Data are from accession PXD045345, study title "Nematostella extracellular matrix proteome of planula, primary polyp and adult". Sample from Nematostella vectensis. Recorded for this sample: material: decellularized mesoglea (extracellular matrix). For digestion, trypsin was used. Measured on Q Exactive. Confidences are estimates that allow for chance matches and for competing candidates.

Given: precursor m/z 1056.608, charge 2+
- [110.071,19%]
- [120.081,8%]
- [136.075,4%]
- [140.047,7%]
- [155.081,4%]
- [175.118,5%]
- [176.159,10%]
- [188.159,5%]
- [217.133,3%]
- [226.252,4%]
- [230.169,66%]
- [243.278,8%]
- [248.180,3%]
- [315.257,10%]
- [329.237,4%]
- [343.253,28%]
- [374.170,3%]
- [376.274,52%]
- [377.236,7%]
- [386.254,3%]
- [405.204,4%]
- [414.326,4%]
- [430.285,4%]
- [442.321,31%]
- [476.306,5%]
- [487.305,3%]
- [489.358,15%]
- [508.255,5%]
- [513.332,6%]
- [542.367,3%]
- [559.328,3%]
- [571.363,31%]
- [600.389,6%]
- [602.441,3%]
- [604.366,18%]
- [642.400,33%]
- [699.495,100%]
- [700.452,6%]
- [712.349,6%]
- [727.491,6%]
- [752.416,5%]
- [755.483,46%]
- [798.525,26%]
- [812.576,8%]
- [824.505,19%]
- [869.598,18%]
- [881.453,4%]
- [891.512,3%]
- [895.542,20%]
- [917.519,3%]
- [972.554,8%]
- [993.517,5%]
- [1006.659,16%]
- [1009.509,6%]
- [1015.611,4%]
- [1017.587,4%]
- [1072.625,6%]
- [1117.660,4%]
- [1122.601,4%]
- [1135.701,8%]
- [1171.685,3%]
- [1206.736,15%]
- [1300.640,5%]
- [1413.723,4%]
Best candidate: [+229.1629]-LVEALC[+47.9847]AEHGIPLLK[+229.1629]
Probability: 90%
Mods: a TMT 6/10/11-plex tag on the N-terminus, trioxidation on C6 and a TMT 6/10/11-plex tag on K15
Formula: C89[13C]8H164N20[15N]2O27S
Calculated mass: 2111.2066 Da
Explained intensity: 65%
Bond coverage: 14 of 14
Protein match: 40S ribosomal protein S12 (NEMVEDRAFT_v1g171532, A7SK96)
Protein's organism: Nematostella vectensis
Assigned peaks:
Imm-H 110.071
tag ion 230.169
a1 315.257
b1 343.253
y1 376.274
a2 414.326
b2 442.321
y2 489.358
b3 571.363
y3 602.441
b4 642.400
y4 699.495
a5 727.491
b5 755.483
y5 812.576
y6 869.598
y7 1006.659
y8 1135.701
y9 1206.736
b10 1300.640
b11 1413.723